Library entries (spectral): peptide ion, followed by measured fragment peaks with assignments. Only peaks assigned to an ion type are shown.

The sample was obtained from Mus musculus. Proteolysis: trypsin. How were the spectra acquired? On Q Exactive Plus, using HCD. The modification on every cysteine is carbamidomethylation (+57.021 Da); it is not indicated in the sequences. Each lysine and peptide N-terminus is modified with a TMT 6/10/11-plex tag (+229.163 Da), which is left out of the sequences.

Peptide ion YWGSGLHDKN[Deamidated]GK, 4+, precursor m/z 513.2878
110.071 93 immonium H
136.075 13 immonium Y
230.169 100 whole tag
376.274 30 y(1)
386.560 12 y(6)^3
393.232 12 b(1)
433.296 51 y(2)
453.293 35 y(4)^2
510.807 36 y(5)^2
539.951 8 b(10)^3
548.323 15 y(3)
579.341 20 y(6)^2
636.333 12 b(3)
723.363 9 b(4)
780.384 32 b(5)
865.474 12 a(6)
893.468 13 b(6)
Assignment confidence: confident

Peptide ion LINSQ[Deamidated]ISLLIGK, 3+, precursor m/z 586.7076
173.128 5 int IS-28
183.112 9 int IS-18
199.071 4 int SQ[Deamidated]-18
201.123 7 int IS
217.081 4 int SQ[Deamidated]
230.169 21 whole tag
315.258 3 a(1)
343.253 10 b(1)
376.274 19 y(1)
433.296 100 y(2)
456.337 11 b(2)
546.380 57 y(3)
570.379 15 b(3)
639.399 8 b(4)-18
657.411 17 b(4)
659.463 18 y(4)
758.458 7 a(5)
768.440 3 b(5)-18
769.427 3 b(5)-17
786.452 49 b(5)
859.578 3 y(6)
899.536 9 b(6)
968.557 31 b(7)-18
986.567 16 b(7)
1081.640 4 b(8)-18
1099.651 5 b(8)
Assignment confidence: confident